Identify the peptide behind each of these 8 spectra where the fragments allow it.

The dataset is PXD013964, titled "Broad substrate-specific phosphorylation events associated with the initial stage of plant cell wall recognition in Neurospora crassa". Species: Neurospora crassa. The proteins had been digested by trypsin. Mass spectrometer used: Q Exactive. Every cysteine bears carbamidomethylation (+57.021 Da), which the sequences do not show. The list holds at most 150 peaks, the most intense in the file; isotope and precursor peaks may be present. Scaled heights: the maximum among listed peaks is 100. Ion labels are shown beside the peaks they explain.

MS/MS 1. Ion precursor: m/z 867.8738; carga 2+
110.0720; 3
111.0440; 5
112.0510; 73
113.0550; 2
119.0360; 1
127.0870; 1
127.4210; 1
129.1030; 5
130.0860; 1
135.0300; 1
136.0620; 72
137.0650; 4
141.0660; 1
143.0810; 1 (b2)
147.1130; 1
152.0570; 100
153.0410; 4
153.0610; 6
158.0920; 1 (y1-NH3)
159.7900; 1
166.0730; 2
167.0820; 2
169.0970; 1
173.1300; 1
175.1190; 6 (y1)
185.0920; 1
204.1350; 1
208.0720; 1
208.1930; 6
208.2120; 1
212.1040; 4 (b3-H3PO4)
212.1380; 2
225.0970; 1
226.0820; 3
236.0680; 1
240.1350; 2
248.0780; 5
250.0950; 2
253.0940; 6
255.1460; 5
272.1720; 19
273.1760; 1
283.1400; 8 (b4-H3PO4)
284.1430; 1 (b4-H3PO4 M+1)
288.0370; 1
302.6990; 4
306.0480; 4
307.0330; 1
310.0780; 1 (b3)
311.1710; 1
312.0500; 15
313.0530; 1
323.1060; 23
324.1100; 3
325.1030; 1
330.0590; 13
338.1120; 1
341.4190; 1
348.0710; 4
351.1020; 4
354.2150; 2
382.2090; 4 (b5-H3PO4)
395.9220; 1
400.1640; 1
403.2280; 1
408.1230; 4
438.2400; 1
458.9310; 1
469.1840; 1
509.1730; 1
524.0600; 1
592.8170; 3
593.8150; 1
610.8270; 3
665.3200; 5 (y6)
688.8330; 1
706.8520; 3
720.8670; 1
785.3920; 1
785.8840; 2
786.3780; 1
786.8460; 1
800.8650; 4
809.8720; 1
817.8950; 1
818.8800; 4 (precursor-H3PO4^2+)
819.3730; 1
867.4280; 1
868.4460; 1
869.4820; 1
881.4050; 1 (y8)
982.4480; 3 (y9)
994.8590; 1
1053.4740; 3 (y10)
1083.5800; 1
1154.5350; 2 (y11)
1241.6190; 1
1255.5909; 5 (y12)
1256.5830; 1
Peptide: AAS[Phospho]AVTTATTDSSSTQR
Match probability: 85%
Explained intensity: 9%
Protein's organism: Neurospora crassa
Residues the ladder does not order: A4-V5, T10-D11, S12-Q16

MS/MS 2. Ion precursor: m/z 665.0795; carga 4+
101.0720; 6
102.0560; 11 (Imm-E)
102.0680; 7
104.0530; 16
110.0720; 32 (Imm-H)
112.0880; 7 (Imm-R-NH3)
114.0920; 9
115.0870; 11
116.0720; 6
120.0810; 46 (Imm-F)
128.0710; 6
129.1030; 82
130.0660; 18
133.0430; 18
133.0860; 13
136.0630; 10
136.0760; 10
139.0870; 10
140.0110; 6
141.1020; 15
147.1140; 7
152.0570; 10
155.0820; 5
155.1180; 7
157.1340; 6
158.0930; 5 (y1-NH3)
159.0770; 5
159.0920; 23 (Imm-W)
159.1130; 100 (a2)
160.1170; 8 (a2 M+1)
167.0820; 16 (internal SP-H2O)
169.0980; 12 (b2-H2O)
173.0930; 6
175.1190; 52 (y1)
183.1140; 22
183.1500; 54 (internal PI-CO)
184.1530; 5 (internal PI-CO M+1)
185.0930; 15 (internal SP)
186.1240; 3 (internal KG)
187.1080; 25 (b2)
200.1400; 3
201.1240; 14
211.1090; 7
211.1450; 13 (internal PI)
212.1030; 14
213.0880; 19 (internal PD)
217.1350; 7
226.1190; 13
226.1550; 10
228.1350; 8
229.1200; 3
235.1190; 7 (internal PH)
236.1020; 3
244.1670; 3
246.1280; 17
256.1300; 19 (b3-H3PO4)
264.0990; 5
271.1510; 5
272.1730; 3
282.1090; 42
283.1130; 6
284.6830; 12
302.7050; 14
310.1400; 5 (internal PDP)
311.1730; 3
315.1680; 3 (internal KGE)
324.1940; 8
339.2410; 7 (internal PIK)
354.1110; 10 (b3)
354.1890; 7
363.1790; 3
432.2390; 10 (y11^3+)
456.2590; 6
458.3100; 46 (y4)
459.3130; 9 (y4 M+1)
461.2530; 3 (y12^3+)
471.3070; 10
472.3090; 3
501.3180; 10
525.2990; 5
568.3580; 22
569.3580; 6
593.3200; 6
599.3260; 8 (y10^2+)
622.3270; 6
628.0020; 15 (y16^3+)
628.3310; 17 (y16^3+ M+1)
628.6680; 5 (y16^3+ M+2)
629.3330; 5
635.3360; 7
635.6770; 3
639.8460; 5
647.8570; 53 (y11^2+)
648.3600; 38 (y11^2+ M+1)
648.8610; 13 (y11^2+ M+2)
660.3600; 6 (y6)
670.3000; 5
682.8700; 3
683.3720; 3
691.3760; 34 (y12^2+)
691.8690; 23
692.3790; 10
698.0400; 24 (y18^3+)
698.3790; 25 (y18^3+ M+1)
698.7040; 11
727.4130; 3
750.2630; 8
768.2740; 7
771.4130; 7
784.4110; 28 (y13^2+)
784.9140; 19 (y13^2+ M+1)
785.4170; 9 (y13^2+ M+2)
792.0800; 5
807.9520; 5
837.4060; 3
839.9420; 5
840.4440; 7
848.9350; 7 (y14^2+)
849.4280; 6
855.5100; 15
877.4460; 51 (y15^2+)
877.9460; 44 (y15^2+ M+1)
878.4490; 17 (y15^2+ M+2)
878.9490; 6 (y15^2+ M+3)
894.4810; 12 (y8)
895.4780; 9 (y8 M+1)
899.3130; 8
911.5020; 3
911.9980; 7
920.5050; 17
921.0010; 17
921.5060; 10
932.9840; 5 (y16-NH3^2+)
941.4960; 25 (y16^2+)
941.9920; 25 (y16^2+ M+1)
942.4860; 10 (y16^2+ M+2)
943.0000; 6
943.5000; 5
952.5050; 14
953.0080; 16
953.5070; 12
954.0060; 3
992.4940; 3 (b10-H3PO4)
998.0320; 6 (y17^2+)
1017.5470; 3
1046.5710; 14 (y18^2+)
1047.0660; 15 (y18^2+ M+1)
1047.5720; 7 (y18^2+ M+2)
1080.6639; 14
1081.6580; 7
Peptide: SVS[Phospho]PDPIKGEWSPFRPHSDGLLR
Match probability: 95%
Explained intensity: 56%
Protein's organism: Neurospora crassa
Residues the ladder does not order: S1-V2, P4-D5, F14-R15, P16-H17, S18-D19, G20-L22

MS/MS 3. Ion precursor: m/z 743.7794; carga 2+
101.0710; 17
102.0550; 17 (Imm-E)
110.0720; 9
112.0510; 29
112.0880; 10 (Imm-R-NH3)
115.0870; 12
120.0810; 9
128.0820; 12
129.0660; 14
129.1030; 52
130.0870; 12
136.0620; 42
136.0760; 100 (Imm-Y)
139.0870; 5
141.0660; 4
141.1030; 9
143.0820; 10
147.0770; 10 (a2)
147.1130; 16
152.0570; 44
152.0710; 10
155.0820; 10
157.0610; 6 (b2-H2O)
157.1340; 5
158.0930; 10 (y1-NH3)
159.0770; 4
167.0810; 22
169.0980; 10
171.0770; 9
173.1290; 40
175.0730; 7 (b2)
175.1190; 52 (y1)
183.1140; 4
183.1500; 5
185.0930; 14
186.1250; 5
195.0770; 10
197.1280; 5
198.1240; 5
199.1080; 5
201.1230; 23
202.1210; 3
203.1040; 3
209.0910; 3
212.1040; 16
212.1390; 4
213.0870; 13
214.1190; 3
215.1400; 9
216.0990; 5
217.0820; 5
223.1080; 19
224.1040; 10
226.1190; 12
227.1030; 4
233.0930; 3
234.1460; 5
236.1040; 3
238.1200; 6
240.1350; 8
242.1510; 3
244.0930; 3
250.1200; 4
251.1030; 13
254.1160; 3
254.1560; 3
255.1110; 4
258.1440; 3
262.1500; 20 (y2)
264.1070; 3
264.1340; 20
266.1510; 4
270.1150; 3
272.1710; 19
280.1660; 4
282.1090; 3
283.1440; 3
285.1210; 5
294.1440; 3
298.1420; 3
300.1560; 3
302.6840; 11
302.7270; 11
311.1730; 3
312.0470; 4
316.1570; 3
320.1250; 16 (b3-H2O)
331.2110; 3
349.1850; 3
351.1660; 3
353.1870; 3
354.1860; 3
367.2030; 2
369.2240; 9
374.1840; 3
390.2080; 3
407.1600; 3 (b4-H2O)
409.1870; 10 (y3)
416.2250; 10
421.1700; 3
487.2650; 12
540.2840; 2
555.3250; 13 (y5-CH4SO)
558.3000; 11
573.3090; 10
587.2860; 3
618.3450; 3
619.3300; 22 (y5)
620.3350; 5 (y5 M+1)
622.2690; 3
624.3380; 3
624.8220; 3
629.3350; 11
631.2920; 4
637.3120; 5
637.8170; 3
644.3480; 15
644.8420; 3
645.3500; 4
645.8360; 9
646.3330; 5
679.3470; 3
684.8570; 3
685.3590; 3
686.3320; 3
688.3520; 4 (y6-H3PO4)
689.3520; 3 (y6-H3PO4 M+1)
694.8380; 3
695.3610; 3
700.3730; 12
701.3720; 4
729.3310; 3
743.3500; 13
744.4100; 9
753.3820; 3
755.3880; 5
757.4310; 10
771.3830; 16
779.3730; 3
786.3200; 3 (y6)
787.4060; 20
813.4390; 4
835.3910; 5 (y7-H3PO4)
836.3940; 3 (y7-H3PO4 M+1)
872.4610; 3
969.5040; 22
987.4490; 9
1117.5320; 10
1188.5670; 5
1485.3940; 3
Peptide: SSYSEM[Oxidation]S[Phospho]PLM[Oxidation]SR
Match probability: 80%
Next best: SSYS[Phospho]EM[Oxidation]SPLM[Oxidation]SR - 10%
Positional isomers that this scan does not fully resolve.
Protein's organism: Neurospora crassa

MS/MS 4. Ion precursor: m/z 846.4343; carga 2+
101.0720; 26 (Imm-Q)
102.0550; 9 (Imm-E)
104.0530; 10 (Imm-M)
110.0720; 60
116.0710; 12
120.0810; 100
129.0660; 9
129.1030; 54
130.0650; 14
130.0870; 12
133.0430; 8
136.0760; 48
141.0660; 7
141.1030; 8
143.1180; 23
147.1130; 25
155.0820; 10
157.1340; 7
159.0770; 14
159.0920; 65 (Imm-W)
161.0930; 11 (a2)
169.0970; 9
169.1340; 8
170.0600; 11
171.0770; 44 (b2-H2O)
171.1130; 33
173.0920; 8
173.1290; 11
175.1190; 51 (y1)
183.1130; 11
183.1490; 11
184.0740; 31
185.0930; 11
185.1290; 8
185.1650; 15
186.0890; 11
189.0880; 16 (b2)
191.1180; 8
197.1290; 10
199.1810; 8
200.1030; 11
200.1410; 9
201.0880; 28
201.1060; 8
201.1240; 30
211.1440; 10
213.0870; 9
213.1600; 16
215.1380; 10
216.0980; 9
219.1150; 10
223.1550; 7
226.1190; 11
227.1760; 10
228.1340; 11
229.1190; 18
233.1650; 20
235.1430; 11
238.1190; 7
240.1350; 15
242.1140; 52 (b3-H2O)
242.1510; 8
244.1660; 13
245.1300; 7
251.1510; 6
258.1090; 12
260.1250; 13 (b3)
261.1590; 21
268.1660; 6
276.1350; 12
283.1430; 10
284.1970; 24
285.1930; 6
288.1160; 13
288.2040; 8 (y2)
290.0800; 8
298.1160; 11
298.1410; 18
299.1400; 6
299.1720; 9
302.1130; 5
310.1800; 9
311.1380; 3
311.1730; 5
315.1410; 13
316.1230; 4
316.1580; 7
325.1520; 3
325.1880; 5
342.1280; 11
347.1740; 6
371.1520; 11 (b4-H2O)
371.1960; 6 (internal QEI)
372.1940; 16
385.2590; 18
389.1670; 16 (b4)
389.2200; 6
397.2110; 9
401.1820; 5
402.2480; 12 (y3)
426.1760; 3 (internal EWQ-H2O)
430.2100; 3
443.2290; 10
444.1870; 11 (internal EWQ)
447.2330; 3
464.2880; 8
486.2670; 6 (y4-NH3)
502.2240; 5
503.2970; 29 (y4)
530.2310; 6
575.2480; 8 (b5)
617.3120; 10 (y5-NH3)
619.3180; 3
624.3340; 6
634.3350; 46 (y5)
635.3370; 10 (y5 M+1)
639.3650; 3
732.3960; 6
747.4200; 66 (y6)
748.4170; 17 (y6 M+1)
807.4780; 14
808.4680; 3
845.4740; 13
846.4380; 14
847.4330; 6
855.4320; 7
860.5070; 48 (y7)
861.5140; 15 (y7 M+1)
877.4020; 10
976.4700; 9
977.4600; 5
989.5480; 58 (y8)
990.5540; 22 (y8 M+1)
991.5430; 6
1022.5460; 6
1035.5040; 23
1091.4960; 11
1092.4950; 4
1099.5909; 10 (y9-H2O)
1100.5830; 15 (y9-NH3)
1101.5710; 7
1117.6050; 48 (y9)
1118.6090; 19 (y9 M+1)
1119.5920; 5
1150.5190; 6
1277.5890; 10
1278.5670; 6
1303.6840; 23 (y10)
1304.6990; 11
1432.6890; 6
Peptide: TSAEWQEILMTNLR
Match probability: 90%
Explained intensity: 36%
Protein's organism: Neurospora crassa
Residues the ladder does not order: T1-S2

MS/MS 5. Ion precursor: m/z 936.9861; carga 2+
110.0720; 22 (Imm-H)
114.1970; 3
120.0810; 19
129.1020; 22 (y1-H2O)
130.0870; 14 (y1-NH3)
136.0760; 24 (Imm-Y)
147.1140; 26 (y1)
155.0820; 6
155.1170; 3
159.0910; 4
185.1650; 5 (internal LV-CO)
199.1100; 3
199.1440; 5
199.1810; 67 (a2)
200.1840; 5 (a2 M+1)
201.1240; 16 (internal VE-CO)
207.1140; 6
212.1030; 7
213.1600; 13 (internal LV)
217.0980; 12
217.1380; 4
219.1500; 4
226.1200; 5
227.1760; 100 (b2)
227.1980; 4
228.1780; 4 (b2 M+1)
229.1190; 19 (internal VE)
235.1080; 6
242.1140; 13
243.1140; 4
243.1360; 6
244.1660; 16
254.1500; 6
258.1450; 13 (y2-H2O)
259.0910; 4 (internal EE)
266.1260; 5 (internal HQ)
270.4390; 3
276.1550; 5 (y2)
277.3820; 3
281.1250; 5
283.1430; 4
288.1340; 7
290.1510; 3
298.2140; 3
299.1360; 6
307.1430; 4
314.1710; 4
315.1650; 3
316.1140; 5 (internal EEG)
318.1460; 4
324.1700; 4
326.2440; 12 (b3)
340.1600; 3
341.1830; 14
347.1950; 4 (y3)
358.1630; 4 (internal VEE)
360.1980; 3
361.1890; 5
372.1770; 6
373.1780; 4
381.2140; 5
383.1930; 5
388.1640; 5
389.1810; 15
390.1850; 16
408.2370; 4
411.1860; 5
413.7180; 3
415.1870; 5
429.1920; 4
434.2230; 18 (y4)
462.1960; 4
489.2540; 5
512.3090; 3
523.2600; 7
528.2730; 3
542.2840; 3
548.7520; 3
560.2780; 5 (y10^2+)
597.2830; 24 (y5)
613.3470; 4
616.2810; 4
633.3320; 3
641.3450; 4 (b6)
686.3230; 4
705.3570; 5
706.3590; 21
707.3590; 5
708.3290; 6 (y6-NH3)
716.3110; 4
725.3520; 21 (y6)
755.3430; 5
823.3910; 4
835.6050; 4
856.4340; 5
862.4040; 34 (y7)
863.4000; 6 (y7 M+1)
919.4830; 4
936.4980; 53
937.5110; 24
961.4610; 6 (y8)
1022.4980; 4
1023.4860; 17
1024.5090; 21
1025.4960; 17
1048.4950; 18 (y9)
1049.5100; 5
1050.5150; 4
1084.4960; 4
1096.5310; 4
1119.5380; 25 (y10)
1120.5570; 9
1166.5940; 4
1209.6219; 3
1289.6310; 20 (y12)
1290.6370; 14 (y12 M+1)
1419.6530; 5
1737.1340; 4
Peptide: LLVEEGLASVHQYSAEK
Match probability: 99%
Explained intensity: 51%
Protein's organism: Neurospora crassa
Residues the ladder does not order: none

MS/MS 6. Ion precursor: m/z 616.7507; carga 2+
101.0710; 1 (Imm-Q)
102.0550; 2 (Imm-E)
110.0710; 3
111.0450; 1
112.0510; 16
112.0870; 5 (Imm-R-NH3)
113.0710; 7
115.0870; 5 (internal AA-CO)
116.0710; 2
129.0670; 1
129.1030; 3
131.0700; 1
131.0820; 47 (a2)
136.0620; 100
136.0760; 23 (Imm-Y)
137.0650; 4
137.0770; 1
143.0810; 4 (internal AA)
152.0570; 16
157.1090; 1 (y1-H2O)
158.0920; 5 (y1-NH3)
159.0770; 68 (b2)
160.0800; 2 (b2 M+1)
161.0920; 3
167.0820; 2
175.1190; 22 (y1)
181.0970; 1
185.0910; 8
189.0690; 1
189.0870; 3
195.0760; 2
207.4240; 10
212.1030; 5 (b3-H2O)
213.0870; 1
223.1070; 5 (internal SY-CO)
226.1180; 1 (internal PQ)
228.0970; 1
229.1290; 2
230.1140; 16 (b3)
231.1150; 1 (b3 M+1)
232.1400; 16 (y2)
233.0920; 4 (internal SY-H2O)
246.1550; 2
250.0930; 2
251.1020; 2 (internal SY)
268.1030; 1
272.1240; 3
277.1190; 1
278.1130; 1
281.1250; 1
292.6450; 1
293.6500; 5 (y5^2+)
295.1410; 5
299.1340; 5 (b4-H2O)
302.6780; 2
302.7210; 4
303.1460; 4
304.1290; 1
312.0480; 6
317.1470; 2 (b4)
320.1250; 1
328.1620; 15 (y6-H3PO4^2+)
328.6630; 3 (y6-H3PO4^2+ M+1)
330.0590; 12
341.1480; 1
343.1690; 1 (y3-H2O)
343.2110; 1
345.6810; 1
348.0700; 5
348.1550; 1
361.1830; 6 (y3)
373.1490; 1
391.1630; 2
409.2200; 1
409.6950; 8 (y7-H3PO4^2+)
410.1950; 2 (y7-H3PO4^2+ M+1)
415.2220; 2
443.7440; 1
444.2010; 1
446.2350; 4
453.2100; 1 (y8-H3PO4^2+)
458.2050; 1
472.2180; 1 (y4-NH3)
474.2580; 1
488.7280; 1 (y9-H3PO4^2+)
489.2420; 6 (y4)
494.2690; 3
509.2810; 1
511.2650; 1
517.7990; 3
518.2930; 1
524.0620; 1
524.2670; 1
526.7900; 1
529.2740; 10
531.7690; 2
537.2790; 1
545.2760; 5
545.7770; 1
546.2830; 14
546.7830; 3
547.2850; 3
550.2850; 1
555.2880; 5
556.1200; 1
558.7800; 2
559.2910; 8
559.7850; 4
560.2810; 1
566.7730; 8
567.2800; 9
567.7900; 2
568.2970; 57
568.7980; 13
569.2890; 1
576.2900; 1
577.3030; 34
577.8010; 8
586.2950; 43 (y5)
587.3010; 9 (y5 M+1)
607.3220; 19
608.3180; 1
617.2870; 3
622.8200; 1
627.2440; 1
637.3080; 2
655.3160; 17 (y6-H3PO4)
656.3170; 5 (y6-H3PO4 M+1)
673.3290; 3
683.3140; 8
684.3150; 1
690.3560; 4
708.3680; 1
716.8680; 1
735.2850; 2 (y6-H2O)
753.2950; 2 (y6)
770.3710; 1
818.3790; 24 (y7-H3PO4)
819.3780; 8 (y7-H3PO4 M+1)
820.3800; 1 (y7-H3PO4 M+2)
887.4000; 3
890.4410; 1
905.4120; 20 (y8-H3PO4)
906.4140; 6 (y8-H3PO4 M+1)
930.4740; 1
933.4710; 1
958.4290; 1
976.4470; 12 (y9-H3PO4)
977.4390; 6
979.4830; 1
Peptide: SAASYS[Phospho]PQEGR
Match probability: 99%
Explained intensity: 45%
Protein's organism: Neurospora crassa
Residues the ladder does not order: S1-A2

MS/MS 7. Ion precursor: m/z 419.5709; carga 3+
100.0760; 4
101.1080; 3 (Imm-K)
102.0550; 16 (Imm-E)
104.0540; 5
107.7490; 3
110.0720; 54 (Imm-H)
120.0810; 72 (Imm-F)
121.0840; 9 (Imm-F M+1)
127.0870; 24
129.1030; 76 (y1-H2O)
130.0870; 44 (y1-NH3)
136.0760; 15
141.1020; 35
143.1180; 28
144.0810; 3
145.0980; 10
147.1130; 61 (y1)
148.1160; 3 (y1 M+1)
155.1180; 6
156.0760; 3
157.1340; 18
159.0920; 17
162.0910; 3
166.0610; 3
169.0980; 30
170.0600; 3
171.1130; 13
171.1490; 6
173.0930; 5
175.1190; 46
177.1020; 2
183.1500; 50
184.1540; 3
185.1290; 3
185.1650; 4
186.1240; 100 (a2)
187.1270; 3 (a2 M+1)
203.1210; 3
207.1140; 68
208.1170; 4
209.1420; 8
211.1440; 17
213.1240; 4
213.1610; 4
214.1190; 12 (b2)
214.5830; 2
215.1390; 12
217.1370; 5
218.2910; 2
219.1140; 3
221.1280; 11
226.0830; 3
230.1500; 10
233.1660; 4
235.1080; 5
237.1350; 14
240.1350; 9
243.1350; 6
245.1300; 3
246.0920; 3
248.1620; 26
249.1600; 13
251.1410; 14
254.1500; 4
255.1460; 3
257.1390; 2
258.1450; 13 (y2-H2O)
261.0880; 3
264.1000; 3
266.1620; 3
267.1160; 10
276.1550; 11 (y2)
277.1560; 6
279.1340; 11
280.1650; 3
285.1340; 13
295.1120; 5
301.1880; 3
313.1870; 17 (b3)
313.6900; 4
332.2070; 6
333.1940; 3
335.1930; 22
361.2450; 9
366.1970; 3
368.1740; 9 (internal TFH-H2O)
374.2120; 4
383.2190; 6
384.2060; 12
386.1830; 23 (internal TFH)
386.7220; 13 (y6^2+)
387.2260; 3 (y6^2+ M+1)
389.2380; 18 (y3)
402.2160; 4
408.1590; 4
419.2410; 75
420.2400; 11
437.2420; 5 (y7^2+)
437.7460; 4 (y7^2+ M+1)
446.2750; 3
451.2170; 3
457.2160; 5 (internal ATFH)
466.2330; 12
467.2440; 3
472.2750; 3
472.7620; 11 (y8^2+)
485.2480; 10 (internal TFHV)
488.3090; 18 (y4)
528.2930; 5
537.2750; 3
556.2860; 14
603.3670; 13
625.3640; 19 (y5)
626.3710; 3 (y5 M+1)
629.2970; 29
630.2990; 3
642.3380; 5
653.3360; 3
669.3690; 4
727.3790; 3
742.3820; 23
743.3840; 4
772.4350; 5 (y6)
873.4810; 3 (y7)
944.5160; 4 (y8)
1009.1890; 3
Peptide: NVVATFHVLEK
Match probability: 99%
Explained intensity: 40%
Protein's organism: Neurospora crassa
Residues the ladder does not order: N1-V2

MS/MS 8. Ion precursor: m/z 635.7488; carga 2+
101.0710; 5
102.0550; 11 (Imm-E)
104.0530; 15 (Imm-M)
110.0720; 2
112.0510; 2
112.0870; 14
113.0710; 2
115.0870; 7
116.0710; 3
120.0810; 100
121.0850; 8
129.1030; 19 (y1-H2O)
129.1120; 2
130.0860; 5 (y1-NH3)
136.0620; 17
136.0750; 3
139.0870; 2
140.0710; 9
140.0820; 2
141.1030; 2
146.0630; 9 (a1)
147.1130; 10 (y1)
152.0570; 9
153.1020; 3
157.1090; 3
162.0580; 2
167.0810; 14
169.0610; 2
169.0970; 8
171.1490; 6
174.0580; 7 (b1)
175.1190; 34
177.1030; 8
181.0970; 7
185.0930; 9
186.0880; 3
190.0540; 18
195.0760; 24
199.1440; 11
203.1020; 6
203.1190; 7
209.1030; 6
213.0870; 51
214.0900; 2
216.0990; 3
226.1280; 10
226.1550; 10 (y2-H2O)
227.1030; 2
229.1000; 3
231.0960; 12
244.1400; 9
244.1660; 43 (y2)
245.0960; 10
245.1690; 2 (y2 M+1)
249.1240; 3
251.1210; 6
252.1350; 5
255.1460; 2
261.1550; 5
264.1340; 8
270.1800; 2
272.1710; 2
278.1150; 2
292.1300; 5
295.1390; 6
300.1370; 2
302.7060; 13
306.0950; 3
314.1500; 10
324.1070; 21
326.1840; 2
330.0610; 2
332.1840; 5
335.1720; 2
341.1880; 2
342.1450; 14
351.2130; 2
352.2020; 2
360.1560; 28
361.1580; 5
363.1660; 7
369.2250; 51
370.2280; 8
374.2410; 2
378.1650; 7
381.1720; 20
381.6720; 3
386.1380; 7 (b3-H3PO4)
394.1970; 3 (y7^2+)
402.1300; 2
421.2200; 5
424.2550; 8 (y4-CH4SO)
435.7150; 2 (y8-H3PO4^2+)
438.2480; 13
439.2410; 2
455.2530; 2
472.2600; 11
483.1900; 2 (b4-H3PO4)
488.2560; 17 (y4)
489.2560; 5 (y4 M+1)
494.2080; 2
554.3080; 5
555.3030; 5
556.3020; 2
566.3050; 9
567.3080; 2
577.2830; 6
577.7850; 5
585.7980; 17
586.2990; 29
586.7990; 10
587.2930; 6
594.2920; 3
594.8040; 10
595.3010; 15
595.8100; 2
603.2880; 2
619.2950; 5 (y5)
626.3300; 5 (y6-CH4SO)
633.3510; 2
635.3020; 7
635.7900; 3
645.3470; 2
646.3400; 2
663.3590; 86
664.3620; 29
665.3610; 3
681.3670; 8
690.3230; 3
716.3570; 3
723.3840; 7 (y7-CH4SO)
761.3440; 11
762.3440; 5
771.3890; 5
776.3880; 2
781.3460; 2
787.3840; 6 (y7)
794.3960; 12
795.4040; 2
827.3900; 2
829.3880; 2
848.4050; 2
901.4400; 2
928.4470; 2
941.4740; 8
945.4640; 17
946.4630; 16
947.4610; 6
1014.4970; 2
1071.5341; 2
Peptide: [Acetyl]-MET[Phospho]PAMPM[Oxidation]PK
Match probability: 60%
Next best: [Acetyl]-MET[Phospho]PAM[Oxidation]PMPK - 25%
Positional isomers that this scan does not fully resolve.
Protein's organism: Neurospora crassa